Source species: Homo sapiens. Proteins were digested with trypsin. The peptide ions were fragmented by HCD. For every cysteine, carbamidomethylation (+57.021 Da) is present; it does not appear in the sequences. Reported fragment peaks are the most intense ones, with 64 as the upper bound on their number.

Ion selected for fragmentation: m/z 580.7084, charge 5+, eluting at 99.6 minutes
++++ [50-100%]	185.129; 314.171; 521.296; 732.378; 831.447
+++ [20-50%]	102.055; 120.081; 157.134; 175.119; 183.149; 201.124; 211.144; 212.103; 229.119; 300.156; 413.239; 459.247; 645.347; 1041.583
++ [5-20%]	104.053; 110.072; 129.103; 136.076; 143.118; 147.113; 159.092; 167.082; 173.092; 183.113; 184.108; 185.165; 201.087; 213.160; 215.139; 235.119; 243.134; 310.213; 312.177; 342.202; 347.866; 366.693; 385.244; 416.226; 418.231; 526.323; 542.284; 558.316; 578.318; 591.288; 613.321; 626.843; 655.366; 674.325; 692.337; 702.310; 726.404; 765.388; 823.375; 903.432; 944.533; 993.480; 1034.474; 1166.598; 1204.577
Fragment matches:
y1 +R 175.12
y2 +H 312.18
y3 +F 459.25
y4 +V 558.32
y5 +S 645.35
y6 +S 732.38
y6²⁺ 366.69
y7 +V 831.45
y7²⁺ 416.23
y8 +L 944.53
y9 +P 1041.58
y9²⁺ 521.30
y9³⁺ 347.87
y10²⁺ +N 578.32
y11²⁺ +P 626.84
y11³⁺ 418.23
b2 +LA 185.13
b3 +E 314.17
b4 +V 413.24
b5 +L 526.32
b6 +E 655.37
b7 +A 726.40
b14-NH3²⁺ 765.39
a2 157.13
a4 385.24
AE-CO internal 173.09
PL-CO internal 183.15
PN-CO internal 184.11
VL-CO internal 185.17
AE internal 201.09
EV-CO internal 201.12
PL internal 211.14
PN internal 212.10
VL internal 213.16
LE-CO internal 215.14
EV internal 229.12
PH internal 235.12
LE internal 243.13
AEV internal 300.16
PLV internal 310.21
EVL internal 342.20
PHLDQ internal 591.29
PHLDQT internal 692.34
imm E 102.06
imm M 104.05
imm H 110.07
imm F 120.08
Potential peptides: {"LAEVLEAVMPHLDQTPNPLVSSVFHR": 0.99}
PTMs: none
Theoretical neutral mass: 2898.5062 Da
Precursor mass error: -0.2 ppm
Intensity explained: 87%
Cleavages seen: 17 of 25
From protein: Ubiquitin conjugation factor E4 A (UBE4A, Q14139)
Protein's organism: Homo sapiens
Stretches of unproven order: L1-A2, V8-T15